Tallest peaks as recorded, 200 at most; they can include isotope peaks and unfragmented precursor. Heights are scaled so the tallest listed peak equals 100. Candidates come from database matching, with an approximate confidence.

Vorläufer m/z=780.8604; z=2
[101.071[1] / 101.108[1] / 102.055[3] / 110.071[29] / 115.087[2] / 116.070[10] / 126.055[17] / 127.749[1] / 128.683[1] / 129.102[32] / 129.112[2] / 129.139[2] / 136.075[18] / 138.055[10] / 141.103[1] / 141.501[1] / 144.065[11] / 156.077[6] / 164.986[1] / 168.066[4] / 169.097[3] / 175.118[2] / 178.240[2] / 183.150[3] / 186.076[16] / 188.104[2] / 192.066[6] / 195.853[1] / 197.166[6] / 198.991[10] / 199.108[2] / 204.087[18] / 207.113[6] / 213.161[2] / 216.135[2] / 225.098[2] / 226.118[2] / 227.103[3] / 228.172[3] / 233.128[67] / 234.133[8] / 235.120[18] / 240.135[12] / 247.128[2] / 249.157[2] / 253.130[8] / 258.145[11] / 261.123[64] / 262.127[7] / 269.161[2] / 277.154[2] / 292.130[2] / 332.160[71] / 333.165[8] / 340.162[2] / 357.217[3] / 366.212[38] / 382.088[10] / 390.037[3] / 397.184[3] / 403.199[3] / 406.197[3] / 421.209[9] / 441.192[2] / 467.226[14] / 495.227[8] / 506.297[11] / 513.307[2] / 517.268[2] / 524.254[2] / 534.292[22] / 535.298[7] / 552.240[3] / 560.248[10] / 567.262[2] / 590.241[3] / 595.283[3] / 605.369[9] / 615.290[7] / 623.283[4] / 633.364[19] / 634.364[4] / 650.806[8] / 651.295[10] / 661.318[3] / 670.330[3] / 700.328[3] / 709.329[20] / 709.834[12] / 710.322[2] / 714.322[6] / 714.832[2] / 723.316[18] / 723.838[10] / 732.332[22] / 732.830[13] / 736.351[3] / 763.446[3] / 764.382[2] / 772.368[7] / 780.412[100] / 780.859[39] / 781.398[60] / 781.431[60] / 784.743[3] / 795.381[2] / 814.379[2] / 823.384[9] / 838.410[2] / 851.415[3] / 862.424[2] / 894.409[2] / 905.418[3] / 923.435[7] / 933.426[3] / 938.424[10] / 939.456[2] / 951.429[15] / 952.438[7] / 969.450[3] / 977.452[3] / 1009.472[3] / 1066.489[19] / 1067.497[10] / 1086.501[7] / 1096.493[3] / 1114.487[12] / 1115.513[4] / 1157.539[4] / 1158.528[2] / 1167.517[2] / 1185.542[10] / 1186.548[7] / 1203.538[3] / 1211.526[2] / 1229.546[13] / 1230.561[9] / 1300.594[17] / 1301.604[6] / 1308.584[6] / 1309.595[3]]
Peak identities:
mz,ion
332.16,b(3)
233.13,a(2)
261.12,b(2)
780.86,parent^2
110.07,H immonium
732.33,y(13)^2
1066.49,y(10)
136.08,Y immonium
235.12,y(2)-H2O
723.32,y(6)
1300.59,y(12)
467.23,a(4)
732.83,y(13)^2 iso1
1229.55,y(11)
1067.50,y(10) iso1
938.42,y(8)
116.07,y(1)
560.25,y(5)
650.81,y(12)^2
253.13,y(2)
234.13,a(2) iso1
495.23,b(4)
333.17,b(3) iso1
615.29,y(11)^2
262.13,b(2) iso1
1301.60,y(12) iso1
1308.58,b(12)
714.32,b(13)-H2O^2
623.28,b(6)
1009.47,y(9)
851.42,y(7)
397.18,y(4)
1203.54,b(11)-H2O
1309.60,b(12) iso1
552.24,b(5)
710.32,b(7)
225.10,internal SH
1211.53,y(11)-H2O
524.25,a(5)
340.16,y(3)
292.13,internal AYG
838.41,b(8)
216.14,internal SK
101.11,K immonium
Top candidate: PYAYGASKYYGSHP, 99%
Modifications: none
Chemical formula: C74H97N17O21
Calculated mass: 1559.7045 Da
Error: +1.1 ppm
Species: Diaphorina citri
Measured neutral mass: 1559.706 Da
Order not fixed by the main ion series: none

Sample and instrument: organism=Diaphorina citri. Peptides extracted with phenol, chloroform/methanol or TCA/acetone methods, separated by centrifugal ultrafiltration, desalted, and analysed by high-resolution LC-MS/MS on an Orbitrap Fusion Lumos. The spectra come from peptides that were not subjected to protease digestion. MS/MS acquired on Orbitrap Fusion Lumos.